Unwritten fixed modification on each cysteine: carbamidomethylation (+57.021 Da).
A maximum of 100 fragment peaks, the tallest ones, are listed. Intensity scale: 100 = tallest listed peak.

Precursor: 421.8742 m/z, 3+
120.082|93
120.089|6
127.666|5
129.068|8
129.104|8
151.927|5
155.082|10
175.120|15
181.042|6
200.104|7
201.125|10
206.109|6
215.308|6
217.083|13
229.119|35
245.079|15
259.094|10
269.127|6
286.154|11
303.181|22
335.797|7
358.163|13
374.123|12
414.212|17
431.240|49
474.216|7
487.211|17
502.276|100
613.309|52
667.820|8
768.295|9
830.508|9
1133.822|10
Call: LDEEFQAQQR
Conf.: 0.99
Mods: none
Molecular formula: C53H82N16O20
Theoretical neutral mass: 1262.5891 Da
Error: +9.2 ppm
Bond coverage: 7 of 9
Protein: Tigger transposable element-derived protein 4 (TIGD4, Q8IY51)
Taxon: Homo sapiens
Fragment ions: 120.08 immonium F | 175.12 y1 | 200.10 int(QA) | 201.13 a2 | 217.08 int(DE-CO) | 229.12 b2 | 245.08 int(DE) | 259.09 int(EE) | 286.15 y2-NH3 | 303.18 y2 | 358.16 b3 | 374.12 int(DEE) | 414.21 y3-NH3 | 431.24 y3 | 487.21 b4 | 502.28 y4 | 613.31 y5-NH3

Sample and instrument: This one is from Homo sapiens. Peptides were produced with trypsin as the protease. The fragmentation method was HCD.